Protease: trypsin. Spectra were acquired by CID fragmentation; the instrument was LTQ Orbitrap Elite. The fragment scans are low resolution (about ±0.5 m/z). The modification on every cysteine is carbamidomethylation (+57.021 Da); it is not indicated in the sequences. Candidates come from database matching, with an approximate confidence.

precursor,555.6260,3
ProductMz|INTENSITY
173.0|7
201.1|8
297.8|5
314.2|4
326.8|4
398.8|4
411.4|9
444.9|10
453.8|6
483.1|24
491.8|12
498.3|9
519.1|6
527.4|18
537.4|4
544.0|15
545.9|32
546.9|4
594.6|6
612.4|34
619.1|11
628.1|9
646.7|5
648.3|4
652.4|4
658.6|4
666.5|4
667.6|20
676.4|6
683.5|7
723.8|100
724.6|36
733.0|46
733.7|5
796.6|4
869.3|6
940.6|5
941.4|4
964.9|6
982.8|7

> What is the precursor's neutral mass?
1663.856 Da. Working: subtract the proton mass 1.00728 from the m/z, then multiply by 3.

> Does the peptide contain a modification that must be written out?
None to report.

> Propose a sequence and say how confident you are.
SIIDQALQLANSPSAH
ID confidence: high, 99%

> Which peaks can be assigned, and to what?
y5 498.3 | y6 612.4 | y7 683.5 | y8 796.6 | y8 2+ 398.8 | y14 2+ 733.0 | b2 201.1 | b9 982.8 | b9 2+ 491.8 | b10 2+ 527.4 | b12 2+ 628.1 | y9-H2O 2+ 453.8 | y11-H2O 2+ 545.9 | b9-H2O 2+ 483.1 | y4 or b4-H2O 411.4 | y12 2+ or b12-H2O 2+ 619.1 | b13-H2O 2+ or y13-H2O 2+ 667.6